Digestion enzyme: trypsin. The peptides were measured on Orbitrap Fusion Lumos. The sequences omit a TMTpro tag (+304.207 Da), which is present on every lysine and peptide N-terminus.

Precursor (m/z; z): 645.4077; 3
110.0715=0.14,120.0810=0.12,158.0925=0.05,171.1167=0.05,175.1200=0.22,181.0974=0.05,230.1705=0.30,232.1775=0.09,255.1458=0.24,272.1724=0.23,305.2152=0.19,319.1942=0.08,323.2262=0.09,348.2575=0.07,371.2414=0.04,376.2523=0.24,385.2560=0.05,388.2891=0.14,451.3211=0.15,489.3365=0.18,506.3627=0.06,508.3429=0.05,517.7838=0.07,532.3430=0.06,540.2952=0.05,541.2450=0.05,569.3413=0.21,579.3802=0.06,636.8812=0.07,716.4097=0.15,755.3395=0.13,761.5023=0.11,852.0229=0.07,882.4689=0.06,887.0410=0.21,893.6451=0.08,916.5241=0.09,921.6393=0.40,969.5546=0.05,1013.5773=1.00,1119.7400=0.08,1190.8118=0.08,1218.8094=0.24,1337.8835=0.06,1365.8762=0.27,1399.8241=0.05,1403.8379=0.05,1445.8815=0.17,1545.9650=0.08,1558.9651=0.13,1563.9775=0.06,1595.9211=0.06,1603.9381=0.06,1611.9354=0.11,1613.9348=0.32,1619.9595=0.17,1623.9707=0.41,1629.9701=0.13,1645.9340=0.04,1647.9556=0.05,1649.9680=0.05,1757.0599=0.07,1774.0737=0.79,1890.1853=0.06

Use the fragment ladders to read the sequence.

The 3+ precursor at m/z 645.4077 corresponds to a neutral mass of 1933.201 Da.

We read the y series from the C-terminus, starting from water plus a proton (19.018):
y1 175.1200: +156.1022 = R
y2 272.1724: +97.0524 = P
y3 371.2414: +99.0690 = V
y5 569.3413: +198.0999 = a gap that could be P + T
y6 716.4097: +147.0684 = F
y8 916.5241: +200.1144 = a gap that could be L/I + S, or T + V
y9 1013.5773: +97.0532 = P
y10 1445.8815: +432.3042 = K(+304.21)
y11 1558.9651: +113.0836 = L/I
From the last y ion to the intact peptide (MH+): 375.24 = A with the terminal +304.21

b series from the N-terminal end, starting value H+ (1.007):
b1 376.2523: +375.2450 = A with the terminal +304.21
b2 489.3365: +113.0842 = L/I
b3 921.6393: +432.3028 = K(+304.21)
b5 1119.7400: +198.1007 = a gap that could be P + T
b6 1218.8094: +99.0694 = V
b7 1365.8762: +147.0668 = F
b9 1563.9775: +198.1013 = a gap that could be P + T
What remains between the final b ion and the whole peptide (MH+, less water)? 352.22 = a gap of unknown composition

Given the precursor mass, the b ion at 1119.7400 and the y ion at 916.5241 break bonds that are 101.05 apart: T

Putting the steps together: ALKPTVF(198.1013 Da)VPR. This is not a full sequence. L is written for L/I.

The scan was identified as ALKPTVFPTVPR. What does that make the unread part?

198.1013 = PT (calculated 198.100)
Its calculated mass is 1933.201 Da, and the precursor gives 1933.201.

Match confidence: almost certain
Ions assigned:
175.12	y1+
272.17	y2+
371.24	y3+
569.34	y5+
716.41	y6+
916.52	y8+
1013.58	y9+
1445.88	y10+
1558.97	y11+
376.25	b1+
489.34	b2+
921.64	b3+
1119.74	b5+
1218.81	b6+
1365.88	b7+
1563.98	b9+
158.09	y1-NH3+
255.15	y2-NH3+
1545.97	b9-H2O+
348.26	a1+
893.65	a3+
1190.81	a6+
1337.88	a7+
120.08	immonium F
305.22	tag ion